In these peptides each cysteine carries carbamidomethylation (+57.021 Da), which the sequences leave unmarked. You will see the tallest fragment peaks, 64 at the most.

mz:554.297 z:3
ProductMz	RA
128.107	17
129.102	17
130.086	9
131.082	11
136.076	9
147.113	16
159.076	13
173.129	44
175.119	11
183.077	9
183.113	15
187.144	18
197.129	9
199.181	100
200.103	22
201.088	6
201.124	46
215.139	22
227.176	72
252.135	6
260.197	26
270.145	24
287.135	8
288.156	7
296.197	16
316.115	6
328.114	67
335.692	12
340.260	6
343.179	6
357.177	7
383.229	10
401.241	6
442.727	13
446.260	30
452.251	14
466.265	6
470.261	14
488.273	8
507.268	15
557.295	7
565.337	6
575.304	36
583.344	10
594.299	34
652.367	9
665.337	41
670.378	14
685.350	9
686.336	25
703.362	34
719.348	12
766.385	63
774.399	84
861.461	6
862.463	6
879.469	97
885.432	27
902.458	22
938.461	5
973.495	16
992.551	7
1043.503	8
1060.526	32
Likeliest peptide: VTLSSISAQAQEGELK, probability 0.99
Mods: none
Monoisotopic mass: 1659.8679 Da
Bond coverage: 12 of 15
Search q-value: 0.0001
Species: Synechocystis sp.
Explained peaks:
774.40: y7
201.12: b2
173.13: a2
665.34: y13-H2O++
575.30: y5
703.36: y6
1060.53: y10
446.26: y4
885.43: y8-NH3
260.20: y2
686.34: y6-NH3
215.14: TL internal
200.10: AQ internal
902.46: y8
187.14: TL-CO internal
129.10: y1-H2O
296.20: b3-H2O
147.11: y1
973.50: y9
183.11: b2-H2O
470.26: b5-H2O
670.38: b7-H2O
159.08: SA internal
442.73: y8-H2O++
131.08: SA-CO internal
383.23: b4-H2O
583.34: b6-H2O
197.13: TL-H2O internal
130.09: y1-NH3
685.35: y6-H2O
287.14: SAQ internal
488.27: b5
1043.50: y10-NH3
288.16: y5++
557.30: y5-H2O
401.24: b4
343.18: y6-H2O++
316.12: EGE internal
Probable second peptide in the scan: IILTASGGAFR/2 at m/z 553.32, with y1 175.12, b2 227.18, b3 340.26, y5 507.27, y6 594.30, y8 766.39, y9 879.47, y10 992.55

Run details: Biological source: Synechocystis sp. PCC 6803 substr. GT-I. The sample: strain: PCC 6803 substrain GT-I; material: cells; medium: BG-11; setting: turbidostat photobioreactor, artificial day-night light regime, 7% CO2. Cleavage enzyme: trypsin. Fragmentation: HCD; instrument: Q Exactive HF.